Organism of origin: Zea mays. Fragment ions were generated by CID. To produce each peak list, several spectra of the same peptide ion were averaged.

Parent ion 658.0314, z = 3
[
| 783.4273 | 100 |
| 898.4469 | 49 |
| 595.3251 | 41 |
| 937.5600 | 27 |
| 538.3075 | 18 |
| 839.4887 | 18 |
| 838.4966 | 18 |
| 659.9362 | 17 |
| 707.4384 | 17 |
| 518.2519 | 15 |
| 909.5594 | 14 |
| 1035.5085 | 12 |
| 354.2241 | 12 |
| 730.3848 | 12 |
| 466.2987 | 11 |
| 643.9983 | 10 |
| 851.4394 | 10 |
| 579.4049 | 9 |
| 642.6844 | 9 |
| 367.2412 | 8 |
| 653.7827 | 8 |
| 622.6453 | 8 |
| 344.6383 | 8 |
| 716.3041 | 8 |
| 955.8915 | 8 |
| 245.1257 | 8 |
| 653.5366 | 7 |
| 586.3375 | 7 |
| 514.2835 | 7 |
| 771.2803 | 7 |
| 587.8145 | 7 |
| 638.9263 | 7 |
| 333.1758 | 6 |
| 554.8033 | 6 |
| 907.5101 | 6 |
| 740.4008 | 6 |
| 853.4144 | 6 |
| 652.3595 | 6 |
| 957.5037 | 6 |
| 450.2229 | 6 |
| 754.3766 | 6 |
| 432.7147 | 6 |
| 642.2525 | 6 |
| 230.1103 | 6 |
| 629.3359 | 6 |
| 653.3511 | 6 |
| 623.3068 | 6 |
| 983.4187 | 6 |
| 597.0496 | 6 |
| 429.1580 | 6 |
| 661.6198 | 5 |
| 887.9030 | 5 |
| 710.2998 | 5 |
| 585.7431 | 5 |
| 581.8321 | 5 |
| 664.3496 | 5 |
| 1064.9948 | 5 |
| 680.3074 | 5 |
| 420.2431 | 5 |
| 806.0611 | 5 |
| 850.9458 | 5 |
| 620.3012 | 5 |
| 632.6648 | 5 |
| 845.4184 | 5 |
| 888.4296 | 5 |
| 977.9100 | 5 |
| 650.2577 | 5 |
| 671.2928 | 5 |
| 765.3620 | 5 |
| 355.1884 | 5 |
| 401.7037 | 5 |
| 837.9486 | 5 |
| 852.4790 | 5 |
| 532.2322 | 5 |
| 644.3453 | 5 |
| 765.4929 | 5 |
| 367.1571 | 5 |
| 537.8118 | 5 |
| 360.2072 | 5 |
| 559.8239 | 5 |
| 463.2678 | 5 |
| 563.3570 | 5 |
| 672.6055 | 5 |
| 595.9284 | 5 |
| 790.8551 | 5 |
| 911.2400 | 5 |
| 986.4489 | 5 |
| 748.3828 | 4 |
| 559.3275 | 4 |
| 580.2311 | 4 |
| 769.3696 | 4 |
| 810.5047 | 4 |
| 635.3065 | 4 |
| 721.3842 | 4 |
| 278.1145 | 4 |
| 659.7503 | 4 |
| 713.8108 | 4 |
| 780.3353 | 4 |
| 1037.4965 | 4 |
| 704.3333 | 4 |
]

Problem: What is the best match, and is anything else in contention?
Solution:
1. RPLVLQMVHDPTALEPR, probability 99%

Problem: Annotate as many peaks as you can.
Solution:
b6^2 354.2241
b3 367.2412
b4 466.2987
y4 514.2835
y9^2 518.2519
b9^2 537.8118
b5 579.4049
b10-H2O^2 586.3375
b10^2 595.3251
prec-NH3^3 652.3595
b6 707.4384
b13-NH3^2 721.3842
y7 783.4273
b7 838.4966
b7 M+1 839.4887
b15^2 850.9458
y15-NH3^2 851.4394
y8 898.4469
a8 909.5594
b8 937.5600
y9 1035.5085

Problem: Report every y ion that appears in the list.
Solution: y4, y7, y8 and y9.

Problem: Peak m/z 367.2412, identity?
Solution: m/z 367.2412 is due to b3, that is, the first 3 residues (RPL), charge 1+.